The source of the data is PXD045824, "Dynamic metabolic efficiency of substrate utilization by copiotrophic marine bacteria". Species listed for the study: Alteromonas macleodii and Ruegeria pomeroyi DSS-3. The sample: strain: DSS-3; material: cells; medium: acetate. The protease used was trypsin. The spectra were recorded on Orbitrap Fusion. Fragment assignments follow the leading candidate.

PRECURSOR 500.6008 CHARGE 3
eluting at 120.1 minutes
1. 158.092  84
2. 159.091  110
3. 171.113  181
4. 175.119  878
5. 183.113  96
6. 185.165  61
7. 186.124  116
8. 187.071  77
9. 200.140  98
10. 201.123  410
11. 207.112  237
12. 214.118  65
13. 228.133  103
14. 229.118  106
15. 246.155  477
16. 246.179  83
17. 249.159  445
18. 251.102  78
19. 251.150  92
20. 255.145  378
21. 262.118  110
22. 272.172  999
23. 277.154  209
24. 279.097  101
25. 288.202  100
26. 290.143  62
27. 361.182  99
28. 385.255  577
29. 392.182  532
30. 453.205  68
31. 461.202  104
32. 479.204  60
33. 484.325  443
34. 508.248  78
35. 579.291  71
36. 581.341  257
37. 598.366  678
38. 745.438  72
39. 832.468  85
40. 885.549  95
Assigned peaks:
272.17	y2+
175.12	y1+
598.37	y5+
385.26	y3+
392.18	b3+
249.16	a2+
484.33	y4+
201.12	int(DL-CO)
255.15	y2-NH3+
581.34	y5-NH3+
277.15	b2+
186.12	int(NV-CO)
262.12	int(FN)
229.12	int(DL)
279.10	int(YD)
832.47	y7+
158.09	y1-NH3+
251.10	int(YS)
745.44	y6+
214.12	int(NV)
Best hit: LYDLYSFNVIPR
Probability: 99%
PTMs: none
Theoretical neutral mass: 1498.7820 Da
Intensity explained: 74%
Bond coverage: 9 of 11
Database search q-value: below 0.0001
Organism: Ruegeria pomeroyi